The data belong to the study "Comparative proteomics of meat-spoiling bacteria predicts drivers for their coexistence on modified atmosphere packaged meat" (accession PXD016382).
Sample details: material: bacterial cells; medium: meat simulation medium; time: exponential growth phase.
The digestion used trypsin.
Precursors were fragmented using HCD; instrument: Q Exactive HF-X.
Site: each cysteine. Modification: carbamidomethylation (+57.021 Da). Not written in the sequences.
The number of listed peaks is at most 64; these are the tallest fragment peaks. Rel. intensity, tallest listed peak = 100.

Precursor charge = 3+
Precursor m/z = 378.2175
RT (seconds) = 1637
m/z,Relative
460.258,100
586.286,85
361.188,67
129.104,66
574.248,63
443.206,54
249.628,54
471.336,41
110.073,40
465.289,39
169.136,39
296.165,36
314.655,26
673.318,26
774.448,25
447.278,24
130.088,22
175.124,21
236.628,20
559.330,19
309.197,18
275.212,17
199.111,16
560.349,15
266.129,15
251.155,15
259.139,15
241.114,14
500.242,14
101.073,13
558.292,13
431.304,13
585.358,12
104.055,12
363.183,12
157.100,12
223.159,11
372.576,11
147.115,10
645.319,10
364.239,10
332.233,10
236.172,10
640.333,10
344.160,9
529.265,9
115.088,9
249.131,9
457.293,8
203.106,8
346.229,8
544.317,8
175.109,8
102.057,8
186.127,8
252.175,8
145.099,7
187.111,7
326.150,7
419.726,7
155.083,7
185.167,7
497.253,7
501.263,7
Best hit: TTGVN[+0.9840]VEVGKK
Reliability: 90%
Modified residues: deamidation on N5
Formula: C48H85N13O18
Monoisotopic mass: 1131.6136 Da
Error: +15.1 ppm
Bond coverage: 7 of 10
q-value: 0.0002
Fragment matches: 147.115: y1, 275.212: y2, 332.233: y3, 431.304: y4, 560.349: y5, 774.448: y7, 203.106: b2, 129.104: y1-18, 130.088: y1-17, 175.109: a2, 102.057: immonium E